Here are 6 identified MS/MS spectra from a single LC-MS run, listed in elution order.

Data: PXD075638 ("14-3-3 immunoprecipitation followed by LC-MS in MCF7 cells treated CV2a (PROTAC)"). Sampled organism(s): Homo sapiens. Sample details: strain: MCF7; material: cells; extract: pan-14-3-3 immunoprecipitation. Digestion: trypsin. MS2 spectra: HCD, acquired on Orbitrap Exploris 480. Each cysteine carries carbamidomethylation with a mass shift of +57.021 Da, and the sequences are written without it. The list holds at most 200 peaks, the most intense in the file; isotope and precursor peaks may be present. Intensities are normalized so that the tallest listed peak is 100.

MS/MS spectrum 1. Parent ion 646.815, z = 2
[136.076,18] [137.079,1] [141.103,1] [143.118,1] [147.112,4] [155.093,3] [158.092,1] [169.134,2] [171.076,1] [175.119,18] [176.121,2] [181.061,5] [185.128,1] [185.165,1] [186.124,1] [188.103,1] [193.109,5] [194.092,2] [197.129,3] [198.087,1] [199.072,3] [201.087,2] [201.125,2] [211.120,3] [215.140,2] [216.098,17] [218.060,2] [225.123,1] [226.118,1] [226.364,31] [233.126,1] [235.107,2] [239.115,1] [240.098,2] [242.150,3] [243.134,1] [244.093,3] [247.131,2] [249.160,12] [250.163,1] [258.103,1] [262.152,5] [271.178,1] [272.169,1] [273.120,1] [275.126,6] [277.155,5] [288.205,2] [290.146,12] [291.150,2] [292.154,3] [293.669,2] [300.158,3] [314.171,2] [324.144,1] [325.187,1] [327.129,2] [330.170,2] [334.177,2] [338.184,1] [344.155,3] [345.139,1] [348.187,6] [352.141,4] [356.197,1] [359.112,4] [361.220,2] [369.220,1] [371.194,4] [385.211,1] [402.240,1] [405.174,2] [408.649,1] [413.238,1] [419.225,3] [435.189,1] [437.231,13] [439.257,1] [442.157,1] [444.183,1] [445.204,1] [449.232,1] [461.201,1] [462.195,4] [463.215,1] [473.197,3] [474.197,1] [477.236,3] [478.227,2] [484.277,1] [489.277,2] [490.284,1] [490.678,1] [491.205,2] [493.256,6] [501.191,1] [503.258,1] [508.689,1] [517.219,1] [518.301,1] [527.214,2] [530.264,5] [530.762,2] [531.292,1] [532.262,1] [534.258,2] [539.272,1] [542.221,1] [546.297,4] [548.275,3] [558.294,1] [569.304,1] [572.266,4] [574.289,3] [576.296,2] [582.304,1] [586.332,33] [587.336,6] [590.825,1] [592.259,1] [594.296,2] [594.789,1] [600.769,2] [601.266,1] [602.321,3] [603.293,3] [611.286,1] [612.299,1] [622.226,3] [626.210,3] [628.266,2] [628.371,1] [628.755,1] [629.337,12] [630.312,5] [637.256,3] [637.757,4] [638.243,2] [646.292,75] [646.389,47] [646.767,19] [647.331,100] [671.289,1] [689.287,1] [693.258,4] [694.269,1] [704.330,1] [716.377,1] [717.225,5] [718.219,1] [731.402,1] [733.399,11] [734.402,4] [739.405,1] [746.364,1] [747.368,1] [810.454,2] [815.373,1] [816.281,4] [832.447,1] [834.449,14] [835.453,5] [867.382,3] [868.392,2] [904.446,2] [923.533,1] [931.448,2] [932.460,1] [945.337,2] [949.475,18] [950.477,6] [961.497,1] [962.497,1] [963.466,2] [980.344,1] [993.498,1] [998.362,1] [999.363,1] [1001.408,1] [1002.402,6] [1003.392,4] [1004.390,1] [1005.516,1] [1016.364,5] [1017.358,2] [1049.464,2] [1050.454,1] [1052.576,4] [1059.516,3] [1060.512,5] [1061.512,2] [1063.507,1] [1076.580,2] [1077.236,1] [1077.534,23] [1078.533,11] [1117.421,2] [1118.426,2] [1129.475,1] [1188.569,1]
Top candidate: SQQDTFPQVSR [almost certain]
Share of listed intensity explained: 26% | Backbone bonds with an ion: 9 of 10 | Measured neutral mass: 1291.615 Da
Labelled peaks: y1-NH3+ (158.092), y1+ (175.119), y1+ 13C (176.121), a2+ (188.103), b2-H2O+ (198.087), b2-NH3+ (199.072), b2+ (216.098), y2+ (262.152), y5++ (293.669), int PQV (325.187), b3-NH3+ (327.129), b3+ (344.155), int QDT (345.139), y3+ (361.220), b4-NH3+ (442.157), int DTFP (461.201), int QQDT (473.197), int QQDT 13C (474.197), y4+ (489.277), y4+ 13C (490.284), y9-H2O++ (530.264), y9-H2O++ 13C (530.762), y9++ (539.272), b5-H2O+ (542.221), y5-NH3+ (569.304), y5+ (586.332), y5+ 13C (587.336), y10-H2O++ (594.296), y10-NH3++ (594.789), b6-H2O+ (689.287), y6-NH3+ (716.377), y6+ (733.399), y6+ 13C (734.402), y7+ (834.449), y7+ 13C (835.453), y8+ (949.475), y8+ 13C (950.477), y9-H2O+ (1059.516), y9-NH3+ (1060.512), y9-NH3+ 13C (1061.512), y9+ (1077.534), y9+ 13C (1078.533), y10-NH3+ (1188.569)

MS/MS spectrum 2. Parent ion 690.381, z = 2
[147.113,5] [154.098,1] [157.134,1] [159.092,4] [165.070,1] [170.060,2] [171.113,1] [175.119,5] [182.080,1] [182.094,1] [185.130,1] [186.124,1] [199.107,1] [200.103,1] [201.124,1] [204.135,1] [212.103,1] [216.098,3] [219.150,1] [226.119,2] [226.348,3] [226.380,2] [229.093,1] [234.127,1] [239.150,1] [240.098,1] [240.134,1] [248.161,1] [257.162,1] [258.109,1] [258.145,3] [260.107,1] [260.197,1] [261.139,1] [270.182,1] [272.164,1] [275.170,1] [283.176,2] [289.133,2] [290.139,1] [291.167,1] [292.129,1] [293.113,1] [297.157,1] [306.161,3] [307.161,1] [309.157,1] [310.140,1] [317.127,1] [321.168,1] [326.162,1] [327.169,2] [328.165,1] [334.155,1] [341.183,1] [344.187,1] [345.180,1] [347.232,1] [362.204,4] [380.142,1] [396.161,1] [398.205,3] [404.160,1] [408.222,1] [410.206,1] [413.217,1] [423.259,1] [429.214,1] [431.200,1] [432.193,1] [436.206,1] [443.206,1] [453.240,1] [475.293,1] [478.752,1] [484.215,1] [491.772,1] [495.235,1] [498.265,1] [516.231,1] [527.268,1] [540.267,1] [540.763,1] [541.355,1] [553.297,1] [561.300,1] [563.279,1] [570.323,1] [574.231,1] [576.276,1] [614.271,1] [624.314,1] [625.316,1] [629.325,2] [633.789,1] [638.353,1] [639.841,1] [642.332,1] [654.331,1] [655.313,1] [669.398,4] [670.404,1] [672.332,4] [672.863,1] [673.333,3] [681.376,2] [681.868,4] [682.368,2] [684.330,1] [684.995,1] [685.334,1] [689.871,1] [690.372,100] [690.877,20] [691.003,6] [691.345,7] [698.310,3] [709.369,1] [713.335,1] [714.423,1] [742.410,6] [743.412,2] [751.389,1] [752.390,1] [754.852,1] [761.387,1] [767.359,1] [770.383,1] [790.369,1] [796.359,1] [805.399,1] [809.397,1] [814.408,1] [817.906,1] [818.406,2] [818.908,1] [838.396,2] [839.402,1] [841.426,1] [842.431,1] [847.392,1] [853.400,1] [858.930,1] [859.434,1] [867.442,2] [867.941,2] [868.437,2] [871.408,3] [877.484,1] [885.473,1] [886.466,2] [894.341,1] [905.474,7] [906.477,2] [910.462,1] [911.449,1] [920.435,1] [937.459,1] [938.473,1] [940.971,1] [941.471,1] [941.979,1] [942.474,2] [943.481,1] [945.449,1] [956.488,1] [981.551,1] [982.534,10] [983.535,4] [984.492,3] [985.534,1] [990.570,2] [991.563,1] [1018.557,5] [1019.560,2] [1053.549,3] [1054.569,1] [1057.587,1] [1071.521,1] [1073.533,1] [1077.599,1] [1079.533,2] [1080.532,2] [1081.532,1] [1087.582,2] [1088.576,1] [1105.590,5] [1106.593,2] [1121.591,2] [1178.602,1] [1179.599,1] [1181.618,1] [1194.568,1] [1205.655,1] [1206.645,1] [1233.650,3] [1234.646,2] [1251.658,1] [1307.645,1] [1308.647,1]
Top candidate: RTEELIYLSQK [almost certain]
Share of listed intensity explained: 18% | Backbone bonds with an ion: 6 of 10 | Measured neutral mass: 1378.747 Da
Labelled peaks: y1+ (147.113), y2-H2O+ (257.162), y2-NH3+ (258.145), y2+ (275.170), b5-H2O++ (306.161), y3-NH3+ (345.180), y3+ (362.204), b7++ (453.240), y4+ (475.293), b9++ (553.297), b5+ (629.325), y5+ (638.353), precursor-H2O++ (681.376), precursor-NH3++ (681.868), precursor-NH3++ 13C (682.368), b6+ (742.410), b6+ 13C (743.412), a7+ (877.484), b7+ (905.474), b7+ 13C (906.477), b8+ (1018.557), b8+ 13C (1019.560), a9+ (1077.599), b9-H2O+ (1087.582), b9-H2O+ 13C (1088.576), b9+ (1105.590), b9+ 13C (1106.593), a10+ (1205.655), b10+ (1233.650), b10+ 13C (1234.646)
Likely interfering peptide: IAEQVASFQEEK (2+, m/z 689.84): b2+ (185.130), y6+ (767.359), y7+ (838.396), y8+ (937.459), y10+ (1194.568)

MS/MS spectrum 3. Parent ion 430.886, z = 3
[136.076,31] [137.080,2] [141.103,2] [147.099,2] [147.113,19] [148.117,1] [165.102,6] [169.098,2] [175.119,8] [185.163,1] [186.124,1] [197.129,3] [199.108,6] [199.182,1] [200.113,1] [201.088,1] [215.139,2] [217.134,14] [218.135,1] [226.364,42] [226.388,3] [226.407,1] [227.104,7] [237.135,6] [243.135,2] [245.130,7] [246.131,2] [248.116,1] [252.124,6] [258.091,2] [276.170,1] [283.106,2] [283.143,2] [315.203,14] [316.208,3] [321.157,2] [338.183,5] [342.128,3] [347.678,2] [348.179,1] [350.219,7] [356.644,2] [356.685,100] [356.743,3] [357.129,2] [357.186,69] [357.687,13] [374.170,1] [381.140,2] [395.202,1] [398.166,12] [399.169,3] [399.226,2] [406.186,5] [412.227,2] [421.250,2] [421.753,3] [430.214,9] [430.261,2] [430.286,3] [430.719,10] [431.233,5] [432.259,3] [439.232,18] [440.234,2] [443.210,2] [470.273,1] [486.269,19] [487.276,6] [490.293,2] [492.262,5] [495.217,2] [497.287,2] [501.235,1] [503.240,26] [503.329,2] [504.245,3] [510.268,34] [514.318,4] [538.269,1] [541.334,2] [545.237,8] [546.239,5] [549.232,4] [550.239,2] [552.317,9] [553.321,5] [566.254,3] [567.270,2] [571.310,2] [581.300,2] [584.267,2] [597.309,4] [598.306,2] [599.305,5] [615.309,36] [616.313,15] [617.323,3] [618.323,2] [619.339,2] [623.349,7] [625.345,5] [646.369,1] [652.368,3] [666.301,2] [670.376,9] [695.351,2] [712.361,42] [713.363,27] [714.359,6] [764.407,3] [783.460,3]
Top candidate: VHLFQYPCAR [almost certain]
Share of listed intensity explained: 12% | Backbone bonds with an ion: 7 of 9 | Measured neutral mass: 1289.636 Da
Labelled peaks: imm. Y (136.076), imm. Y 13C (137.080), y1+ (175.119), b2+ (237.135), y4++ (252.124), b3+ (350.219), y3+ (406.186), b4+ (497.287), y4+ (503.240), y4+ 13C (504.245), b5+ (625.345), y5+ (666.301)
Likely interfering peptide: VKLEAEIATYR (3+, m/z 431.58): y2+ (338.183), y3+ (439.232), y4+ (510.268), b5+ (541.334), y5+ (623.349), b6+ (670.376), b7+ (783.460)

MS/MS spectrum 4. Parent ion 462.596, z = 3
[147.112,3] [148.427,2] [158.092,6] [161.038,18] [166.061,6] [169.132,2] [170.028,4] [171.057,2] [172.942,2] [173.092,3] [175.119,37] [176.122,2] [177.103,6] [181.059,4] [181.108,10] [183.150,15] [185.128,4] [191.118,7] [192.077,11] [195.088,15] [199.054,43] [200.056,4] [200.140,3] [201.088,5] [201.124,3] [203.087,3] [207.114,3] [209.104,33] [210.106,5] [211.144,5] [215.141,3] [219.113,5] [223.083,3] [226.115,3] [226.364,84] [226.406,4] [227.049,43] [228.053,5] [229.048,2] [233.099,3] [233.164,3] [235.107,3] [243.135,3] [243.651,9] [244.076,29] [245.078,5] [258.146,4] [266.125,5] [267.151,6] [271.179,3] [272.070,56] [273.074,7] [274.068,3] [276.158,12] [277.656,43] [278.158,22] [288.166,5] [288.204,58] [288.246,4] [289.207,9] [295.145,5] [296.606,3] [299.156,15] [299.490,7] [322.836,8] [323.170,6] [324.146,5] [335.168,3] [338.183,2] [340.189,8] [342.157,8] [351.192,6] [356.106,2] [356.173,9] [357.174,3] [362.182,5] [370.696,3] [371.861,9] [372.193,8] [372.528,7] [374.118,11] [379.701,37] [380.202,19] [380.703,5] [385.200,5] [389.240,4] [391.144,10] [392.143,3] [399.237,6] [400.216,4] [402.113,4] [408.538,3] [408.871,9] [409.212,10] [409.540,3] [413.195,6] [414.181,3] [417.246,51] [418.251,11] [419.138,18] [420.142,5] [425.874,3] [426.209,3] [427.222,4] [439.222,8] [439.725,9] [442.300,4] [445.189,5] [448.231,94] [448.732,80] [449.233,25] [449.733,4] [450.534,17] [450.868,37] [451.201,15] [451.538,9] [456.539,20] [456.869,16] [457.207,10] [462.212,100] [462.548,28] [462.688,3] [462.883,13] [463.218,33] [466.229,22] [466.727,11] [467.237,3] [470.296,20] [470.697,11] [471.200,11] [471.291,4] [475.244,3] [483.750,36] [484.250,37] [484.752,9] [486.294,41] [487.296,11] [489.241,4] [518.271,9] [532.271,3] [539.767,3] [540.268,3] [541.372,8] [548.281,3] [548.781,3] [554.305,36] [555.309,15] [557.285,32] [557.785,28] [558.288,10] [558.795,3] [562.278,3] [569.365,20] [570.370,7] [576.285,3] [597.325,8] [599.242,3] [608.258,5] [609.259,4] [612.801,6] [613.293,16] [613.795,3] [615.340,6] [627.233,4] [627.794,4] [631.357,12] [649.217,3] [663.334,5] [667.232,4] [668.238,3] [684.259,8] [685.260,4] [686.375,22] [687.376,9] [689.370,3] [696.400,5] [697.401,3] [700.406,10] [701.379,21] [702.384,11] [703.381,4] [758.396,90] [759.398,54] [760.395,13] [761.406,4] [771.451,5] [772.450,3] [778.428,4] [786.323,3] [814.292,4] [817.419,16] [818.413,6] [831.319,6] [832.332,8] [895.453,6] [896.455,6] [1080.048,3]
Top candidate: KIEVVMAEPLEK [highly likely]
Share of listed intensity explained: 10% | Backbone bonds with an ion: 8 of 11 | Measured neutral mass: 1384.766 Da
Labelled peaks: y1+ (147.112), y4++ (243.651), y2-H2O+ (258.146), y2+ (276.158), y3+ (389.240), y7++ (409.212), b4+ (470.296), y4+ (486.294), y4+ 13C (487.296), a5+ (541.372), b5+ (569.365), b5+ 13C (570.370), y5-H2O+ (597.325), y5+ (615.340), y6+ (686.375), y6+ 13C (687.376), b6+ (700.406), b7+ (771.451), b7+ 13C (772.450), y7+ (817.419)

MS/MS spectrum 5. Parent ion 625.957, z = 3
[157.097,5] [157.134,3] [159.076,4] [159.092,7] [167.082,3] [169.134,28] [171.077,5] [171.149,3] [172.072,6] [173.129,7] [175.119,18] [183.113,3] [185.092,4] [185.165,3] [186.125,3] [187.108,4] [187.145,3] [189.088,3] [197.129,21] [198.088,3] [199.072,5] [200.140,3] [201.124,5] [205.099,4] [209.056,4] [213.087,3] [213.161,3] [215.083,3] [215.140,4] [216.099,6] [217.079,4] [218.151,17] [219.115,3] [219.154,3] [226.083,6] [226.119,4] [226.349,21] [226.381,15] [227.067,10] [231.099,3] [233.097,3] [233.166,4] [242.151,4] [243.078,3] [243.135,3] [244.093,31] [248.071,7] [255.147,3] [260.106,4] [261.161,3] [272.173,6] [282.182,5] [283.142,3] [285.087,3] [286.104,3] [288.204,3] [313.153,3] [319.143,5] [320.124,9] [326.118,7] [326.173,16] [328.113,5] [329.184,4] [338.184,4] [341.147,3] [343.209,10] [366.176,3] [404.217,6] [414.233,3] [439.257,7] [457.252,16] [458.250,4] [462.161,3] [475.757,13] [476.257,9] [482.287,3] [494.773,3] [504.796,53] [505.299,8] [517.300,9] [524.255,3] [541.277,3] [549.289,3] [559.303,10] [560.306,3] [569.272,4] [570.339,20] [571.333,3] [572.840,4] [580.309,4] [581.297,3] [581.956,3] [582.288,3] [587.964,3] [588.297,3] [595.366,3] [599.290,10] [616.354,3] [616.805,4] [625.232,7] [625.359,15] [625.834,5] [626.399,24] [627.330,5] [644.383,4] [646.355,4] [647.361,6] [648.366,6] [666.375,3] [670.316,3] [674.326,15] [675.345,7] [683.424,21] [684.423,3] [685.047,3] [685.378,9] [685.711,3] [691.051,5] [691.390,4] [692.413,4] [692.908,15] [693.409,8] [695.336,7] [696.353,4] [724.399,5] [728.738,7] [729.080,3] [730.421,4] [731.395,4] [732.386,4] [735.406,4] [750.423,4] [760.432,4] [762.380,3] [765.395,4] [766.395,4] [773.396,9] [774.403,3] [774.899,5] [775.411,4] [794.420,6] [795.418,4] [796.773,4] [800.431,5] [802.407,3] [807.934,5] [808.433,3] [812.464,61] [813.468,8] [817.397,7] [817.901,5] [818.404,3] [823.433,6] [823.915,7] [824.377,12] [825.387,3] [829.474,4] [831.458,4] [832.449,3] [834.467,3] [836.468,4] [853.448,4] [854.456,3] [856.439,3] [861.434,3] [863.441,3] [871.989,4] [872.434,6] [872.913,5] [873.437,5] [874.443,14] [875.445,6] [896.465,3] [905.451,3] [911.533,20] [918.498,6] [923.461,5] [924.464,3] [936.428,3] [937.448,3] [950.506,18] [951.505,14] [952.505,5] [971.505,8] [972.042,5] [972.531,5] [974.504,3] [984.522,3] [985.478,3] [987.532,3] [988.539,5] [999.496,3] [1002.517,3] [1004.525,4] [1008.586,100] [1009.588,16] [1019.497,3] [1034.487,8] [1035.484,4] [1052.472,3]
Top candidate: SCETLEGPQTVDTWPR [highly likely]
Share of listed intensity explained: 8% | Backbone bonds with an ion: 8 of 15 | Measured neutral mass: 1874.849 Da
Labelled peaks: imm. W (159.092), y1+ (175.119), b2+ (248.071), y2-NH3+ (255.147), y2+ (272.173), y3+ (458.250), y9-H2O++ (541.277), y4+ (559.303), y4+ 13C (560.306), y5+ (674.326), y6+ (773.396), y6+ 13C (774.403), y7-H2O+ (856.439), y7+ (874.443), y7+ 13C (875.445), y8-NH3+ (985.478)
Likely interfering peptide: DQPVELLNPAR (2+, m/z 626.34): b2+ (244.093), b3+ (341.147), y3+ (343.209), y4+ (457.252), y5+ (570.339), y6+ (683.424), y7+ (812.464), y8+ (911.533), y9+ (1008.586)

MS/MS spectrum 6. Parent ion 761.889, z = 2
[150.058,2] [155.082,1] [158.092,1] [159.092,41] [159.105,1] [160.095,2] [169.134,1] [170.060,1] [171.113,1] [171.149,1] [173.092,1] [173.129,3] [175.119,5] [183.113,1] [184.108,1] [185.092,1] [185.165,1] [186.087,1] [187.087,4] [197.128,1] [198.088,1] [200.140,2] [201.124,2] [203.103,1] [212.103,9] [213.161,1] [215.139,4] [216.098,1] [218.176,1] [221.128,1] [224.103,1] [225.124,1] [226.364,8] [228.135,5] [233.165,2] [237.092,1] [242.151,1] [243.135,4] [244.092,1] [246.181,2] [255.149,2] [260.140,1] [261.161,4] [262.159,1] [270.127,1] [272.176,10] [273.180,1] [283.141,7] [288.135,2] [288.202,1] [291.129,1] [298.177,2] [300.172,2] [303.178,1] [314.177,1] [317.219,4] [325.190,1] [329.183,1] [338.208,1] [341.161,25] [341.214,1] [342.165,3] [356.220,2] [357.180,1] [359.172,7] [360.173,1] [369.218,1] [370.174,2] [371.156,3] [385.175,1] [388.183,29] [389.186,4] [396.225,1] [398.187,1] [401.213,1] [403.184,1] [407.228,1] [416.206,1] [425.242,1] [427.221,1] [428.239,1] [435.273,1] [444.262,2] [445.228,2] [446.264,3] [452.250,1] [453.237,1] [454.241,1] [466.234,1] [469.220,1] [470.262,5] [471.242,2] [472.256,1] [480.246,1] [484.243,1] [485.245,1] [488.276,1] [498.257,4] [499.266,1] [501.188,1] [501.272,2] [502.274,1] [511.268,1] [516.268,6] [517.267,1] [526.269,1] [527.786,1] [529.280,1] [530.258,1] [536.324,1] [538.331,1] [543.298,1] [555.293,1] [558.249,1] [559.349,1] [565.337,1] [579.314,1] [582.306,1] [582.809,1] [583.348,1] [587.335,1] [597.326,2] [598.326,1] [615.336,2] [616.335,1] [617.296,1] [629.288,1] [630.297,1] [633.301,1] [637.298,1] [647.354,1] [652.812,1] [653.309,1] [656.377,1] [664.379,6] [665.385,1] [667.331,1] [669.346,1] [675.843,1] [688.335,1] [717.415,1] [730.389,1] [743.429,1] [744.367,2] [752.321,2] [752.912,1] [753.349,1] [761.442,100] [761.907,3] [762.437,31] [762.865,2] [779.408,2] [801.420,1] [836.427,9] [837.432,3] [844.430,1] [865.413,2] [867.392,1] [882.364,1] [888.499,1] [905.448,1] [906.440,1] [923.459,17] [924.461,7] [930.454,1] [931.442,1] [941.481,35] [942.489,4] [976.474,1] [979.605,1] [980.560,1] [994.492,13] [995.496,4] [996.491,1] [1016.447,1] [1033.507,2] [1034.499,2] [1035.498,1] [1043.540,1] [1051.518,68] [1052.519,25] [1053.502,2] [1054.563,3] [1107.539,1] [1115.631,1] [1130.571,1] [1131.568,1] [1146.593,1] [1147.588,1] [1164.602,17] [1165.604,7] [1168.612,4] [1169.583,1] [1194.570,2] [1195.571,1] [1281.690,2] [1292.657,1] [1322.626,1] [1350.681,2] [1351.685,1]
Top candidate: ATWIGASGDQTFLR [almost certain]
Share of listed intensity explained: 44% | Backbone bonds with an ion: 12 of 13 | Measured neutral mass: 1521.763 Da
Labelled peaks: b2-H2O+ (155.082), y1-NH3+ (158.092), imm. W (159.092), imm. W 13C (160.095), int IG (171.113), b2+ (173.092), y1+ (175.119), int GAS-H2O (198.088), int GAS (216.098), int FL-CO (233.165), int IGA (242.151), int DQ (244.092), int TW-CO (260.140), int FL (261.161), int WI-CO (272.176), int WI-CO 13C (273.180), int TW (288.135), y2+ (288.202), int WI (300.172), int IGAS (329.183), b3-H2O+ (341.161), b3-H2O+ 13C (342.165), b3+ (359.172), b3+ 13C (360.173), y3+ (435.273), a4+ (444.262), b4-H2O+ (454.241), b4+ (472.256), b5-H2O+ (511.268), b5+ (529.280), y4+ (536.324), b6-H2O+ (582.306), y5-NH3+ (647.354), y5+ (664.379), y5+ 13C (665.385), y12-NH3++ (667.331), y12++ (675.843), b8+ (744.367), y6+ (779.408), y7+ (836.427), y7+ 13C (837.432), y8-H2O+ (905.448), y8-NH3+ (906.440), y8+ (923.459), y8+ 13C (924.461), y9+ (994.492), y9+ 13C (995.496), y9+ 13C2 (996.491), y10-H2O+ (1033.507), y10+ (1051.518), y10+ 13C (1052.519), y11-H2O+ (1146.593), y11-H2O+ 13C (1147.588), y11+ (1164.602), y11+ 13C (1165.604), y12+ (1350.681), y12+ 13C (1351.685)